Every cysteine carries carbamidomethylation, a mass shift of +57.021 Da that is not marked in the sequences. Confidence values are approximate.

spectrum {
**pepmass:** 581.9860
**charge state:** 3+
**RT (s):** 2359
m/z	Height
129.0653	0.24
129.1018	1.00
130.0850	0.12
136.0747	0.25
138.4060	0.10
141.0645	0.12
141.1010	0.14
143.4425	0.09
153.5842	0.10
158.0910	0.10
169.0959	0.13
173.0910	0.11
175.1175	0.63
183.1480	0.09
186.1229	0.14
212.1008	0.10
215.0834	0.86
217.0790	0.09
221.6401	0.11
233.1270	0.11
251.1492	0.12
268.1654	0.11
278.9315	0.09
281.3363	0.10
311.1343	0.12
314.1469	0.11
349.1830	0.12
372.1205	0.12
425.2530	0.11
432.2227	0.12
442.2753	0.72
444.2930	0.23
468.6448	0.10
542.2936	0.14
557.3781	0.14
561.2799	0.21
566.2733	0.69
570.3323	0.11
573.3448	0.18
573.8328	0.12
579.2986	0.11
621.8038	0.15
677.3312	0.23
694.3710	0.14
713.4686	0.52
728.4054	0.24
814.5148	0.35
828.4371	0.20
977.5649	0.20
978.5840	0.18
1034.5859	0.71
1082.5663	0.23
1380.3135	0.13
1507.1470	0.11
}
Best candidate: EAQLHPIGVAGTQPAVR
Reliability: high, 90%
Mods: none
Calculated monoisotopic mass: 1742.9428 Da
Precursor mass error: -3.8 ppm
Intensity explained: 24%
Bonds covered: 5 of 16
Source protein: Polymer-forming cytoskeletal protein (NITMOv2_0292, A0A0K2G6Y0)
Protein positions: 145-161
Precursor neutral mass: 1742.936 Da
Residues the ladder does not order: E1-H5, P6-A10, G11-T12, P14-V16
Ion assignments: 158.0910: y1-NH3, 173.0910: a2, 175.1175: y1, 221.6401: y4(2+), 268.1654: int(PIG), 311.1343: b3-H2O, 425.2530: y4-NH3, 442.2753: y4, 561.2799: b5-H2O, 570.3323: y5, 579.2986: b5, 728.4054: y7, 828.4371: b8-H2O

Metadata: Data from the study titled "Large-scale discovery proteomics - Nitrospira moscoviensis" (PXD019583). The specimen is from Nitrospira moscoviensis. Protease used: trypsin. The instrument was Q Exactive.